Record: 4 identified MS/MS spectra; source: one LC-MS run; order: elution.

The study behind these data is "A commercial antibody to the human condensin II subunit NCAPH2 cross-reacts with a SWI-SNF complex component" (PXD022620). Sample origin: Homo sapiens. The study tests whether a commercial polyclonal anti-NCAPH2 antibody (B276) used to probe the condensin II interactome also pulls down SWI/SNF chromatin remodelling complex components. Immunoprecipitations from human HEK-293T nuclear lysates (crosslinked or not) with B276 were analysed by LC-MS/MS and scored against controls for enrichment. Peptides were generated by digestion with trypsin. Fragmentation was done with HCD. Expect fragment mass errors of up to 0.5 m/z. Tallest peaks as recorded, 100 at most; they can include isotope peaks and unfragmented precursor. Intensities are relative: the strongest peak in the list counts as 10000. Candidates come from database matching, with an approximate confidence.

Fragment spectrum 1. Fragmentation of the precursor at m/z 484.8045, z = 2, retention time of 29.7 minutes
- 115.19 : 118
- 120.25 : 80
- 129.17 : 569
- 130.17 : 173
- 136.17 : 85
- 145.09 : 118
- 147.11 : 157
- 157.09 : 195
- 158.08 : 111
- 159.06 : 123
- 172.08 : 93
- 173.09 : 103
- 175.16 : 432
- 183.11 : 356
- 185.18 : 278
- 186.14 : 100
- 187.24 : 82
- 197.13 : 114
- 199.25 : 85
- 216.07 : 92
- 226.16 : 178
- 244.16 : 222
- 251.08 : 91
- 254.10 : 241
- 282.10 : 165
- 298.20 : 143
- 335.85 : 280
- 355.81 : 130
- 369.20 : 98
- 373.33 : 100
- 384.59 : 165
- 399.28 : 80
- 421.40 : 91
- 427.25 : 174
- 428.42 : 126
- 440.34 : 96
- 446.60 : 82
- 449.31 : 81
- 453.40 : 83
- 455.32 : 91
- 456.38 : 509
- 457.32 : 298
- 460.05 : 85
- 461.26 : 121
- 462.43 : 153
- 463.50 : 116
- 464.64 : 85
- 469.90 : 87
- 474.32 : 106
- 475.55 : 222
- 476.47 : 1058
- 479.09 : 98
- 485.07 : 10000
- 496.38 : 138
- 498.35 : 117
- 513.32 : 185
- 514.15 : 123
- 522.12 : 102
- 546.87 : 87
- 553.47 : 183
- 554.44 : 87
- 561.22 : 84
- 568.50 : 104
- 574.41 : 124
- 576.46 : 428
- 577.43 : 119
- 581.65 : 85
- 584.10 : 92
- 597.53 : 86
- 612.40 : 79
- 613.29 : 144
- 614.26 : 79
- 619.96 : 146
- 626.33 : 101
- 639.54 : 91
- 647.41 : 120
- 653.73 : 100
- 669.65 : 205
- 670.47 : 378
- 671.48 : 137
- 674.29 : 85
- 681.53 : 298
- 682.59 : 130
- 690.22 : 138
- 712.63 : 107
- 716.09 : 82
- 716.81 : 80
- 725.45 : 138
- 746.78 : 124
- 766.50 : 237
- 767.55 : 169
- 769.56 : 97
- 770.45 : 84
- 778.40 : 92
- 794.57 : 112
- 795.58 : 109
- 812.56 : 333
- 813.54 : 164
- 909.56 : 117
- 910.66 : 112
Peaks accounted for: 129.17 = a1; 456.38 = b4; 175.16 = y1; 812.56 = y7; 681.53 = b6; 244.16 = b2; 513.32 = y4; 553.47 = b5; 226.16 = b2-H2O; 813.54 = y7 iso1; 725.45 = y6; 496.38 = y4-NH3; 682.59 = b6 iso1; 794.57 = b7; 554.44 = b5 iso1; 399.28 = y3-NH3; 612.40 = y5
Ranking:
#1 RSLVPQLR (prob. 0.99)

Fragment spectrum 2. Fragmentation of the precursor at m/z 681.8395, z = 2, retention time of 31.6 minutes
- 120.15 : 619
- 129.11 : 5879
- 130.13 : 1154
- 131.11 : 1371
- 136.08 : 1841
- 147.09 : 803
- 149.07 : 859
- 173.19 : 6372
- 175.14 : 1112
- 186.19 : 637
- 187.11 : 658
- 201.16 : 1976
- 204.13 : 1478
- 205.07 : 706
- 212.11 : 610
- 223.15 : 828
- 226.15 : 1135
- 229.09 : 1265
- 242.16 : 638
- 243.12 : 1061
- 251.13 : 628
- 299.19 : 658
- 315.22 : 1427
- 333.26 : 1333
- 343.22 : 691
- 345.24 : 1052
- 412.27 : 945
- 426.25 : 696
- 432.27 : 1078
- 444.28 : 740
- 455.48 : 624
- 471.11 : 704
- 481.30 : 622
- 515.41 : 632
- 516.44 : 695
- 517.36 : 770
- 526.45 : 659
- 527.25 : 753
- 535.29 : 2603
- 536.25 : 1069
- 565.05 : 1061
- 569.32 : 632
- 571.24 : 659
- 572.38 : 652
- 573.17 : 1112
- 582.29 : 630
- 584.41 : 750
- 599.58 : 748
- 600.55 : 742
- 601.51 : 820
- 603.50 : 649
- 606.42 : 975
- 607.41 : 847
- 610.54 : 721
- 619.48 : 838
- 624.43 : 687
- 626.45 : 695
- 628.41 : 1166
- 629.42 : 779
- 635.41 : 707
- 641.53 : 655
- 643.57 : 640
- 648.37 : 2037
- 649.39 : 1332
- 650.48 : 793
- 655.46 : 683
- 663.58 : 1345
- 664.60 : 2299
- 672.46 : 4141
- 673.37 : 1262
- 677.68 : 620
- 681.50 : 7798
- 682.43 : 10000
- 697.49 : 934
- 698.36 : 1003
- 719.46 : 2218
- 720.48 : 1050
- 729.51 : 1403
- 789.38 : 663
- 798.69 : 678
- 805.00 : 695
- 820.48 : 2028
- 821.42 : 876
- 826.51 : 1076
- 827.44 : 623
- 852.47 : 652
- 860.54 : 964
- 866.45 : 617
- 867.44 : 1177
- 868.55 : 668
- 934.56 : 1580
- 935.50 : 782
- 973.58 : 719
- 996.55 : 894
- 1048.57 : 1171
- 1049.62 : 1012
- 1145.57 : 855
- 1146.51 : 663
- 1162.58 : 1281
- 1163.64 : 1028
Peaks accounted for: 173.19 = a2; 129.11 = y1-H2O; 672.46 = parent-H2O++; 535.29 = y5; 719.46 = y7; 648.37 = y6; 820.48 = y8; 201.16 = b2; 934.56 = y9; 204.13 = y2; 315.22 = b3; 333.26 = y3; 1162.58 = y11; 1048.57 = y10; 432.27 = y4; 536.25 = y5 iso1; 720.48 = y7 iso1; 1163.64 = y11 iso1; 698.36 = b7-NH3; 412.27 = b4-NH3; 821.42 = y8 iso1; 1145.57 = y11-NH3; 147.09 = y1; 935.50 = y9 iso1; 1146.51 = y11-NH3 iso1; 187.11 = y2-NH3; 186.19 = y2-H2O
Ranking:
#1 SINNNTAICVEGK (prob. 0.90)

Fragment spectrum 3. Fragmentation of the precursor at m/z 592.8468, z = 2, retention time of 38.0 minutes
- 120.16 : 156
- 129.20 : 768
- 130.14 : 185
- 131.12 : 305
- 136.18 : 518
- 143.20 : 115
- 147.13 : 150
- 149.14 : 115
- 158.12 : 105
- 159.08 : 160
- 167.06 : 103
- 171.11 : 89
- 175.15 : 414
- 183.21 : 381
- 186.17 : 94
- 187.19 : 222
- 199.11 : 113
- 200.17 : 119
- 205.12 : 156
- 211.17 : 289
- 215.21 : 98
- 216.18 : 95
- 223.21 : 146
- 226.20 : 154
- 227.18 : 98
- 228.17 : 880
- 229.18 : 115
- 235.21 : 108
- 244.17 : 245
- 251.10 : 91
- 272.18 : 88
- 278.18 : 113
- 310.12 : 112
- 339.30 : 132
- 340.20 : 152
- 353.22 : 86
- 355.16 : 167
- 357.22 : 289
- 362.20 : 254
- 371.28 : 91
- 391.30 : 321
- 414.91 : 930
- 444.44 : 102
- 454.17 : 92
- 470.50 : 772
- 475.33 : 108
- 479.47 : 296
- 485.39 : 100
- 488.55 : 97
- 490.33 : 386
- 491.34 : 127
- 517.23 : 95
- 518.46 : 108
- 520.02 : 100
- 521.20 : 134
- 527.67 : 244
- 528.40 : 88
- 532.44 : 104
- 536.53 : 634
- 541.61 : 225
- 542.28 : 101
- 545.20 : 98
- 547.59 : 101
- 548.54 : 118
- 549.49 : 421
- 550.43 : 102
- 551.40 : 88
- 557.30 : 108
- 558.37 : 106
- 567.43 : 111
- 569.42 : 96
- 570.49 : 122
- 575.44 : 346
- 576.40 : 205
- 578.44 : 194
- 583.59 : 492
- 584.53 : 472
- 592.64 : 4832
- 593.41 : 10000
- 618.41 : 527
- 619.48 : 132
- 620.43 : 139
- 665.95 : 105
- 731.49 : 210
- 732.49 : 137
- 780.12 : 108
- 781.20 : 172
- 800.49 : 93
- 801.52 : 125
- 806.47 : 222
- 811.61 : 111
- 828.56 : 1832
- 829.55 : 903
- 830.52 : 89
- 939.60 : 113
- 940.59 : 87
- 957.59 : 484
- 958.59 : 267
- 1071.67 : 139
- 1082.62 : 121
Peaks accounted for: 828.56 = y7; 414.91 = y7++; 829.55 = y7 iso1; 228.17 = b2; 470.50 = y8-H2O++; 536.53 = y9++; 618.41 = y5; 957.59 = y8; 175.15 = y1; 490.33 = y4; 391.30 = y3; 479.47 = y8++; 357.22 = b3; 211.17 = b2-NH3; 958.59 = y8 iso1; 731.49 = y6; 340.20 = b3-NH3; 1071.67 = y9; 619.48 = y5 iso1; 491.34 = y4 iso1; 200.17 = a2; 278.18 = y2; 939.60 = y8-H2O; 811.61 = y7-NH3; 567.43 = b5; 158.12 = y1-NH3
Ranking:
#1 LNEPIKVLCR (prob. 0.90)

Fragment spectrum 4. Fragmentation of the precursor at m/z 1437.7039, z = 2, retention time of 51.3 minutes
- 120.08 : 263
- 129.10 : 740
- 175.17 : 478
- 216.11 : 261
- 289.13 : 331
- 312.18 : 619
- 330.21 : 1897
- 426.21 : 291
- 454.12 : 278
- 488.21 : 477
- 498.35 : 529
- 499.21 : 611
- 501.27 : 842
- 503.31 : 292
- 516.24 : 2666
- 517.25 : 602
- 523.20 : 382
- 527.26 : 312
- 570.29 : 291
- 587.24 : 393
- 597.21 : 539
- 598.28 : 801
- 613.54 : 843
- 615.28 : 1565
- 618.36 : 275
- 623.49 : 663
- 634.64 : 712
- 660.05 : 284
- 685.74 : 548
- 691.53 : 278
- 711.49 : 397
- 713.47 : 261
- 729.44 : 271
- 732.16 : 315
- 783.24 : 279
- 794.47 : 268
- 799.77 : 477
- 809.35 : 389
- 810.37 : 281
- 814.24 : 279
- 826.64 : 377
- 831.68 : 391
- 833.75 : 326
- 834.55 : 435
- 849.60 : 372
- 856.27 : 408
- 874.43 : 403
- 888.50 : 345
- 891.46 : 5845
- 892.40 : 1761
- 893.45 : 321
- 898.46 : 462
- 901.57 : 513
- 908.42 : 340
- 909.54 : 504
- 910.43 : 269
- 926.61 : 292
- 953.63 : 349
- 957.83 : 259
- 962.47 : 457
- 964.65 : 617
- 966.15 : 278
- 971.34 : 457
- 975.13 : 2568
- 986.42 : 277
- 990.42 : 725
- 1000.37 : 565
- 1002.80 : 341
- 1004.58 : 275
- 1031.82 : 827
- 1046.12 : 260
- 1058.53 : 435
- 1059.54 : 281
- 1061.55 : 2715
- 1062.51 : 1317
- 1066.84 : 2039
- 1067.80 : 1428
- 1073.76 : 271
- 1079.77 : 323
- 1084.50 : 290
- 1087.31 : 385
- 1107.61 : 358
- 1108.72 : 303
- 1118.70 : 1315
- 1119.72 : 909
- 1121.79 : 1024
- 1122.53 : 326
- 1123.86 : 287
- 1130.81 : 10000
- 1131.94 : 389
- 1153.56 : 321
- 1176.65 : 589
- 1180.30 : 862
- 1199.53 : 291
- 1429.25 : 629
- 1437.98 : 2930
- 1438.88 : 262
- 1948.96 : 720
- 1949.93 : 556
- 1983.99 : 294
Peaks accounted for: 1130.81 = y21++; 891.46 = y8; 1061.55 = y10; 516.24 = b4; 975.13 = y18++; 330.21 = b3; 892.40 = y8 iso1; 615.28 = b5; 1062.51 = y10 iso1; 1121.79 = y21-H2O++; 1180.30 = y22++; 1031.82 = y19++; 598.28 = b5-NH3; 990.42 = y9; 1948.96 = y18; 312.18 = b3-H2O; 499.21 = b4-NH3; 517.25 = b4 iso1; 1176.65 = y11; 1949.93 = y18 iso1; 597.21 = b5-H2O; 498.35 = b4-H2O; 909.54 = b8-NH3; 175.17 = y1; 488.21 = a4; 898.46 = a8; 874.43 = y8-NH3; 908.42 = b8-H2O; 289.13 = y2; 1983.99 = b18; 503.31 = y4; 691.53 = y6; 910.43 = b8-NH3 iso1; 794.47 = y7
Ranking:
#1 NSQWVPTLPNSSHHLDAVPCSTTINR (prob. 0.90)